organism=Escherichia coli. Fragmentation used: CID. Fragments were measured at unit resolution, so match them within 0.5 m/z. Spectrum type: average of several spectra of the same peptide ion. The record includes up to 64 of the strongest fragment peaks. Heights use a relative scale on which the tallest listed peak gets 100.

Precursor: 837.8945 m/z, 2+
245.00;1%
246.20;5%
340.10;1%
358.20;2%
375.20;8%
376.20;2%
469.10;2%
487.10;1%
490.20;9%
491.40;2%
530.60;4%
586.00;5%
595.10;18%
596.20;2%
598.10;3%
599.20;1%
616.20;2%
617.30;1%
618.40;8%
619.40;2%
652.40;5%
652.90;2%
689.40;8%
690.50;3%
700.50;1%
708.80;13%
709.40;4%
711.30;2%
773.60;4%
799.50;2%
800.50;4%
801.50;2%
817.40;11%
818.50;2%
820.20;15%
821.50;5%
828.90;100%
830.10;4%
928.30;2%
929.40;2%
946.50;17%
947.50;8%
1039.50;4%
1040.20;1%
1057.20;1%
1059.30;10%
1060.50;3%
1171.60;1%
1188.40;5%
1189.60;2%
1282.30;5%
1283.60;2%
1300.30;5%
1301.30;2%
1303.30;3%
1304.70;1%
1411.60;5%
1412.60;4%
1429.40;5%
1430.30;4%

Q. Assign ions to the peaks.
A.
828.90  precursor-H2O++
595.10  y(10)++
946.50  y(8)
708.80  y(12)++
817.40  y(7)
1059.30  y(9)
490.20  y(4)
375.20  y(3)
689.40  y(6)
947.50  y(8) iso1
618.40  y(5)
1188.40  y(10)
652.40  y(11)++
1411.60  b(12)-H2O
246.20  y(2)
1039.50  b(9)-H2O
773.60  y(13)++
800.50  y(7)-NH3
1060.50  y(9) iso1
598.10  b(5)-H2O
690.50  y(6) iso1
928.30  y(8)-H2O
619.40  y(5) iso1
469.10  b(4)-H2O
818.50  y(7) iso1
711.30  b(6)-H2O
358.20  y(3)-NH3
801.50  y(7)-NH3 iso1
1189.60  y(10) iso1
491.40  y(4) iso1
376.20  y(3) iso1
599.20  b(5)-H2O iso1

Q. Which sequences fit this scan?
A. EELDEIEQAKDEAR (prob. 99%)

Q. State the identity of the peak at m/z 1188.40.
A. The signal at m/z 1188.40 is annotated y(10): the last 10 residues (EIEQAKDEAR), charge 1+.

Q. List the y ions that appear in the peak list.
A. y2, y3, y4, y5, y6, y7, y8, y9, y10, y11, y12 and y13.

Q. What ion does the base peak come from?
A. It is precursor-H2O++ at m/z 828.90: the whole peptide after loss of water.